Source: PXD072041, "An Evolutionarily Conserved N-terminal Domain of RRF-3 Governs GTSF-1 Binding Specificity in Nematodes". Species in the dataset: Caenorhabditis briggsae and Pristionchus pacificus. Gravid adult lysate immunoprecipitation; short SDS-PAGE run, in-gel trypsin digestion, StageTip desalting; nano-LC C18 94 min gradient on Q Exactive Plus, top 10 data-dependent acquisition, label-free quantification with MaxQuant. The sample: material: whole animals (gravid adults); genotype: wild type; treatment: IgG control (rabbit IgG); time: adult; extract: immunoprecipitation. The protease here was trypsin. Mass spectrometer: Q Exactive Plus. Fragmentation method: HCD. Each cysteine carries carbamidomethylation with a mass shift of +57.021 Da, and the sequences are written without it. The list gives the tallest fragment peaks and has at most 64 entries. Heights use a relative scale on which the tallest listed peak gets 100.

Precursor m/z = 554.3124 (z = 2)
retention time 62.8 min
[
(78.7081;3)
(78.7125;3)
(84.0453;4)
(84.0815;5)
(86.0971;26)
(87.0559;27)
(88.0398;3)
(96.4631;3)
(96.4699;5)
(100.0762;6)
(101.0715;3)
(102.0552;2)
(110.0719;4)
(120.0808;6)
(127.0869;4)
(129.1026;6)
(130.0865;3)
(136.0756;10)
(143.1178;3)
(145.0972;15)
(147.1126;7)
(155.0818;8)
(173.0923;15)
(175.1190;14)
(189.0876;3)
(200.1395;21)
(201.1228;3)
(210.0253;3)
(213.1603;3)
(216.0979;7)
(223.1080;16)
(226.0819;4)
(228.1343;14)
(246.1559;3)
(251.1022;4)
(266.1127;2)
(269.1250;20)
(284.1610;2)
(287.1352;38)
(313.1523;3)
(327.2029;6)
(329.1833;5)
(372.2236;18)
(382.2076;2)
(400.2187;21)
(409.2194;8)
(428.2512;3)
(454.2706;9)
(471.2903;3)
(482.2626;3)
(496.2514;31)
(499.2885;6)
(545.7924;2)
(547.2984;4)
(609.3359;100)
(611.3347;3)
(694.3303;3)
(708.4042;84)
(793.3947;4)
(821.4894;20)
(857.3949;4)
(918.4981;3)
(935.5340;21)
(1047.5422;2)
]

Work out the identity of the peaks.
y1 +R 175.12
y2 +A 246.16
y3 +Y 409.22
y4 +S 496.25
y5 +I 609.34
y6 +V 708.40
y7 +L 821.49
y8 +N 935.53
b2 +AT 173.09
b3 +N 287.14
b4 +L 400.22
b5 +V 499.29
y8-NH3 918.50
b2-H2O 155.08
b3-H2O 269.13
b4-H2O 382.21
b5-NH3 482.26
a2 145.10
a4 372.22
a5 471.29
int(NL-CO) 200.14
int(IS) 201.12
int(LV) 213.16
int(TN) 216.10
int(SY-CO) 223.11
int(NL) 228.13
int(SY) 251.10
int(NLV) 327.20
int(TNL) 329.18
int(TNLV) 428.25
L/I immonium 86.10
N immonium 87.06
Y immonium 136.08

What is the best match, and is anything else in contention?
ATNLVISYAR (confident)

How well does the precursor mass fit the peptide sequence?
Referenced to the computed m/z of 554.3115, the error is +1.7 ppm.

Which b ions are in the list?
b2, b3, b4 and b5.

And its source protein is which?
Prx-14 (WBGene00281276, A0A2A6BH55, Pristionchus pacificus), residues 150 to 159.

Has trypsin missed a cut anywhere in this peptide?
No missed sites.